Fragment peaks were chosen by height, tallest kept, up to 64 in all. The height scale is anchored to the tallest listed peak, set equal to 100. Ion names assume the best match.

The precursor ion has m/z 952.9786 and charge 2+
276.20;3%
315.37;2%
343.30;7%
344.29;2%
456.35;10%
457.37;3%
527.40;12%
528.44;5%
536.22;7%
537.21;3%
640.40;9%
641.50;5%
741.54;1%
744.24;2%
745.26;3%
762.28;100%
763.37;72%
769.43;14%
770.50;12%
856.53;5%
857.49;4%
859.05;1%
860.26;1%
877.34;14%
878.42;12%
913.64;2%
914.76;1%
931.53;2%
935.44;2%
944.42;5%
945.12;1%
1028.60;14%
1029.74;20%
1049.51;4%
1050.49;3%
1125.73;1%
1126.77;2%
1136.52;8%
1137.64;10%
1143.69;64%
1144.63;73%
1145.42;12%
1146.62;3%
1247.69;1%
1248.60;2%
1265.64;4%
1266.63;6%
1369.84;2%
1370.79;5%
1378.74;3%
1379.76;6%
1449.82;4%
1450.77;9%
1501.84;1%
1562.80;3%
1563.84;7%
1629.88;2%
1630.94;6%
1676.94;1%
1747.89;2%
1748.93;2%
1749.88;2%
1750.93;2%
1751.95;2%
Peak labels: 762.28: y6, 1143.69: b9, 877.34: y7, 1028.60: b8, 769.43: b5, 527.40: b3, 456.35: b2, 640.40: b4, 1136.52: y10, 536.22: y4, 343.30: b1, 641.50: b4 M+1, 856.53: b6, 528.44: b3 M+1, 1265.64: y11, 1049.51: y9, 276.20: y2, 537.21: y4 M+1, 457.37: b2 M+1, 1562.80: y14, 745.26: y6-NH3, 744.24: y6-H2O, 1369.84: b11, 315.37: a1, 1248.60: y11-NH3, 913.64: b7, 1629.88: b13, 914.76: b7 M+1
Assignment: (+229.16)-LLALESGDDPEMETR
Reliability: high
Mods: a TMT 6/10/11-plex tag on the N-terminus | Chemical formula: C77[13C]4H134N19[15N]O30S | Theoretical neutral mass: 1903.9400 Da | Protein match: Phosphatidylcholine transfer protein (PAPYR_4442, A0ABQ8UKD8) | Precursor neutral mass: 1903.943 Da | Order taken from the database: P10-E11, M12-E13, T14-R15

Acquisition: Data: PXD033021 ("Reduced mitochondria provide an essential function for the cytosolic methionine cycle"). Organism: Paratrimastix pyriformis. The study maps the subcellular proteome of the free-living anaerobic flagellate Paratrimastix pyriformis, which has reduced mitochondria, using LOPIT. Differential centrifugation fractions were TMT-labelled, pooled into one multiplex and split into high-pH reversed-phase fractions, to assign proteins to organelles including those of one-carbon folate metabolism. Sample details: material: cells; tmt channels: differential centrifugation subcellular fractions (LOPIT). Digestion protease: trypsin. MS/MS on Orbitrap Fusion, fragmentation by CID. MS2 resolution: low (0.5 m/z tolerance).